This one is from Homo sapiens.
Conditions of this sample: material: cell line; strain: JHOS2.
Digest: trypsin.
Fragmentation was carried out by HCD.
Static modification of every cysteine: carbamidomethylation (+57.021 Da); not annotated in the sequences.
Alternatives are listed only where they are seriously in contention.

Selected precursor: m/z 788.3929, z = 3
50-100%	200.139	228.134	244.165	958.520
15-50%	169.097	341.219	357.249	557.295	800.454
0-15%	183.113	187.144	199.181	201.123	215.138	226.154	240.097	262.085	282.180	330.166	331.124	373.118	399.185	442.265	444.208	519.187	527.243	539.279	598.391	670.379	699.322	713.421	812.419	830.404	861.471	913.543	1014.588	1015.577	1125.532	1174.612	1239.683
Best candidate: NLITDICTEQCTLSDQLLPK isolated at M+1 - strong, 90%
Modifications: only the fixed ones; Explained intensity: 76%; Cleavages seen: 14 of 19; Organism: Homo sapiens; Neutral mass: 2362.157 Da (M+1 peak)
Identified fragments:
183.113 internal-LS-H2O
187.144 internal-IT-CO
200.139 a2
201.123 internal-LS
215.138 internal-IT
226.154 y2-H2O
228.134 b2
244.165 y2
262.085 internal-CT
330.166 internal-ITD
331.124 internal-SDQ
341.219 b3
357.249 y3
442.265 b4
444.208 internal-LSDQ
519.187 internal-CTEQ
539.279 b5-H2O
557.295 b5
598.391 y5
670.379 b6
713.421 y6
800.454 y7
830.404 b7
913.543 y8
1014.588 y9
1174.612 y10